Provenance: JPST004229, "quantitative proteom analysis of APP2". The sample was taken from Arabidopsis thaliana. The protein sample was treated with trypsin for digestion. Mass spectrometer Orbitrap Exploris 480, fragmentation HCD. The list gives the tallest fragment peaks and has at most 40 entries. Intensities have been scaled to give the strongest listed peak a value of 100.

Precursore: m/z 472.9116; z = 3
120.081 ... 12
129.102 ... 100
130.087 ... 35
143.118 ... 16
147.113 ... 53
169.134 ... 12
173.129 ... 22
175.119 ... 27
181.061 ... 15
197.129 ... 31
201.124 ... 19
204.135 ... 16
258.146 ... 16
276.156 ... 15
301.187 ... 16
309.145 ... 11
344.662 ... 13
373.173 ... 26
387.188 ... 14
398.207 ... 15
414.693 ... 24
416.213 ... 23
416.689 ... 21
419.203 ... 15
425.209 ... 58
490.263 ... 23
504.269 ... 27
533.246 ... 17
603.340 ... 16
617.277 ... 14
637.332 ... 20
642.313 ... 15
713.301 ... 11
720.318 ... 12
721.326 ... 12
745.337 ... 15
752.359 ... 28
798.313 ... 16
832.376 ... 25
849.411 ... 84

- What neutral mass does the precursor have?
  1415.713 Da = 3 × (m/z − 1.00728).

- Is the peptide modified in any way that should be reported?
  No.

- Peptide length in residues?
  Number of residues: 13.

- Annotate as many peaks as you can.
  147.113  y1
276.156  y2
504.269  y4
603.340  y5
416.213  b4
642.313  b6
129.102  y1-H2O
130.087  y1-NH3
258.146  y2-H2O
387.188  y3-H2O
398.207  b4-H2O

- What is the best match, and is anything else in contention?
  KGETPETAVVEEK, high, 99%